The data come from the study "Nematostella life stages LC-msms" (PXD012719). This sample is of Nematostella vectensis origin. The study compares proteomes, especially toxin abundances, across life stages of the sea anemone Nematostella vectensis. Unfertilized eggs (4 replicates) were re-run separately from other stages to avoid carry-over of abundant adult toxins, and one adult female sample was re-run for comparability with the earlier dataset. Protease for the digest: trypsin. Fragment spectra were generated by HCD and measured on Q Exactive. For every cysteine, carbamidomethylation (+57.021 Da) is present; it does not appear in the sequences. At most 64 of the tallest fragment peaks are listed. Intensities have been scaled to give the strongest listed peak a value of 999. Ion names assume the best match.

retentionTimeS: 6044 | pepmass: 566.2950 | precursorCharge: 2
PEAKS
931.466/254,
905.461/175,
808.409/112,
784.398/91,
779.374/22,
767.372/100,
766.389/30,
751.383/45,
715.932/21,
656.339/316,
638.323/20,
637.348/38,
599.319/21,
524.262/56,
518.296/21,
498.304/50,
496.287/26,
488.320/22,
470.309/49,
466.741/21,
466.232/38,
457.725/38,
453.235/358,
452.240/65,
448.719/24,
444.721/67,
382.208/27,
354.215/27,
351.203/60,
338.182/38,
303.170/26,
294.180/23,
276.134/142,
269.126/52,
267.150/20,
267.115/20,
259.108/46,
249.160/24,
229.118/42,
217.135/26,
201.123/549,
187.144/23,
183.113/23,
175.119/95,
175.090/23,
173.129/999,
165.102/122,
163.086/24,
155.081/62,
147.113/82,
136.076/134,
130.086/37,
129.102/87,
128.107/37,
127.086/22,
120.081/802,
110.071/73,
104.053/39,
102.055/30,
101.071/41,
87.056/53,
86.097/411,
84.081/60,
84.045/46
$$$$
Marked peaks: y1 147.113, y2 294.180, y3 351.203, y5 599.319, y6 656.339, y7 784.398, y8 931.466, y8^2+ 466.232, b2 201.123, y1-H2O 129.102, y1-NH3 130.086, y6-H2O 638.323, y7-H2O 766.389, y7-NH3 767.372, y8-NH3^2+ 457.725, b2-H2O 183.113, a2 173.129, int(FQ) 276.134, imm Q-NH3 84.045, imm K-NH3 84.081, imm L/I 86.097, imm Q 101.071, imm F 120.081
Peptide call: SIFQGFTGFK [0.99]
Modified residues: none
Elemental formula: C55H78N12O14
Error: -0.5 ppm
Matched intensity: 65%
Backbone bonds with an ion: 7 of 9
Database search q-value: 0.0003
Protein: RanBD1 domain-containing protein (NEMVEDRAFT_v1g237429, A7SQ74)
Residues: 62-71
Species: Nematostella vectensis